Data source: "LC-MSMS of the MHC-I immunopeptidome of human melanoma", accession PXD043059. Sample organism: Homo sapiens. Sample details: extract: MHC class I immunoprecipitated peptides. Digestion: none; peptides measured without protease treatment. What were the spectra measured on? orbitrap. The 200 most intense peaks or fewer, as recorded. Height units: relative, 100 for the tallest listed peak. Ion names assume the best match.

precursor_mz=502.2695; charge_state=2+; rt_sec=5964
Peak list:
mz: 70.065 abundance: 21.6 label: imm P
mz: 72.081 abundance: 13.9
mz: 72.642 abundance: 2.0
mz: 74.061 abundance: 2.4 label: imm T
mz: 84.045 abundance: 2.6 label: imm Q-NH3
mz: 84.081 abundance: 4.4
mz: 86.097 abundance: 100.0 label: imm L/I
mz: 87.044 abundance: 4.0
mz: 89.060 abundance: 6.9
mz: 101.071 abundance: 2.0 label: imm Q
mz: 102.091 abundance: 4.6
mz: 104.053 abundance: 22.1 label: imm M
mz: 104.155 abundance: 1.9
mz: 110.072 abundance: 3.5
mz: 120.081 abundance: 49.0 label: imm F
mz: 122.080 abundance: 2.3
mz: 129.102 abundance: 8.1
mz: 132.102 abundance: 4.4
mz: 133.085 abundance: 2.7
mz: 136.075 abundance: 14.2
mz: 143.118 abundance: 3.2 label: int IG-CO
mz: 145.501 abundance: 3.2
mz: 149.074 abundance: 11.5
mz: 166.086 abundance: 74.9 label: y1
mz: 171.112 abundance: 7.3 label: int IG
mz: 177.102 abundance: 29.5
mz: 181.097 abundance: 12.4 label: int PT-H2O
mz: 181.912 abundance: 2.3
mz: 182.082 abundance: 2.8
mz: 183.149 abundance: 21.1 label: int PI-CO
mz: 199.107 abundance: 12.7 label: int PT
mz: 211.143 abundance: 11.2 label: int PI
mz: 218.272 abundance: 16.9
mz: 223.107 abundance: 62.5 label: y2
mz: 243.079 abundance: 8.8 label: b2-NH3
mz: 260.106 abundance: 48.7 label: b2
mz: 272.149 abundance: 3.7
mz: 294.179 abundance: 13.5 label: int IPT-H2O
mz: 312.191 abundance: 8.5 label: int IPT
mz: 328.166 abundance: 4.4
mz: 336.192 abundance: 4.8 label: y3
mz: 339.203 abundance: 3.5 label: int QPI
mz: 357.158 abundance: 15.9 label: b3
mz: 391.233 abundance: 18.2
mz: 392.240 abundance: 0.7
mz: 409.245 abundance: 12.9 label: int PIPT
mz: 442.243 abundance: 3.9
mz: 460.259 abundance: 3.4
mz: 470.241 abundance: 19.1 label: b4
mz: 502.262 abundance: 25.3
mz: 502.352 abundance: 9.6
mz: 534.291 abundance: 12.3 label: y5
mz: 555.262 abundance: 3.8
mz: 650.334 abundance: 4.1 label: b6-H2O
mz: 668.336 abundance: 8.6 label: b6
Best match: MQPIPTIGF
Probability correct: 99%
Modifications: none; Elemental formula: C47H74N10O12S; Monoisotopic mass: 1002.5208 Da; Precursor mass error: +3.6 ppm; Bond coverage: 6 of 8; Protein match: E3 ubiquitin-protein ligase TRIM23 (TRIM23, P36406); Protein positions: 430-438; Species: Homo sapiens; Measured neutral mass: 1002.524 Da; Stretches of unproven order: M1-Q2, P5-T6